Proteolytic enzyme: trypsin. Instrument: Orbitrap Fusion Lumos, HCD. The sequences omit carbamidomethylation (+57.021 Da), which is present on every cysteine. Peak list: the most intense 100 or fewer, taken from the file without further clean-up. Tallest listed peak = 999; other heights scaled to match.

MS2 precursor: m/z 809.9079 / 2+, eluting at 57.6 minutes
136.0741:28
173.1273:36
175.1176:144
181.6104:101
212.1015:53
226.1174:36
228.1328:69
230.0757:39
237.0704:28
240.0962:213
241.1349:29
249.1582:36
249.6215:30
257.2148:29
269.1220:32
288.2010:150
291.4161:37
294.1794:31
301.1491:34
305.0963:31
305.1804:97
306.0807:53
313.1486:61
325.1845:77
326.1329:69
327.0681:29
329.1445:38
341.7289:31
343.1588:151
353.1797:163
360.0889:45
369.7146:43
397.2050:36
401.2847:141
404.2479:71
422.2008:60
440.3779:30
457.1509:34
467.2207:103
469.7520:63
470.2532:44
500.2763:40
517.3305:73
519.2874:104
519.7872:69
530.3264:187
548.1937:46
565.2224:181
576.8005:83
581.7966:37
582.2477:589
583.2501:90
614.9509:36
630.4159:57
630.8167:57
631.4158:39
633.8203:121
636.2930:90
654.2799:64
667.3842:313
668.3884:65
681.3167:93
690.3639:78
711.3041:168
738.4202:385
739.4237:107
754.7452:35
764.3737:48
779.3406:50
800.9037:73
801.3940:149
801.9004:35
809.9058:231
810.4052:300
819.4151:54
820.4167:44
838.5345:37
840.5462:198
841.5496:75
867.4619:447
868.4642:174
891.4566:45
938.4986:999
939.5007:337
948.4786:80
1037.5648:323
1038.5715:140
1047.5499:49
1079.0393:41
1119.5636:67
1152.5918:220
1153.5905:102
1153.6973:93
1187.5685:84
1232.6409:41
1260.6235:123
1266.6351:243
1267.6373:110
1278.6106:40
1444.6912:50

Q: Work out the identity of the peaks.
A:
ion	m/z
y1	175.12
a2	212.10
internal LN	228.13
internal ND	230.08
b2	240.10
y2	288.20
a3	325.18
internal NDV	329.14
internal LND	343.16
b3	353.18
y3	401.28
b4	467.22
y8^2	469.75
y8^2 M+1	470.25
y9^2	519.29
y9^2 M+1	519.79
y4	530.33
b5-NH3	565.22
y10^2	576.80
b5	582.25
b5 M+1	583.25
y11^2	633.82
y5	667.38
y5 M+1	668.39
b6	681.32
y12^2	690.36
y6	738.42
y6 M+1	739.42
p-H2O^2	800.90
p-NH3^2	801.39
p-NH3^2 M+1	801.90
p^2	809.91
p^2 M+1	810.41
y7	867.46
y7 M+1	868.46
y8	938.50
y8 M+1	939.50
y9	1037.56
y9 M+1	1038.57
y10	1152.59
y10 M+1	1153.59
y11	1266.64
y11 M+1	1267.64
b13	1444.69

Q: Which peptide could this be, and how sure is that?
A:
- (-17.03)-QQLNDVAEAHELLR 99%

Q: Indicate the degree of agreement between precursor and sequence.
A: Error -6.1 ppm vs. calculated m/z 809.9128.

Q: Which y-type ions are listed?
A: y1, y2, y3, y4, y5, y6, y7, y8, y9, y10, y11 and y12.

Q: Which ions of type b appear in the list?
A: b2, b3, b4, b5, b6 and b13.

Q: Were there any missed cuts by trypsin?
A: No site was missed.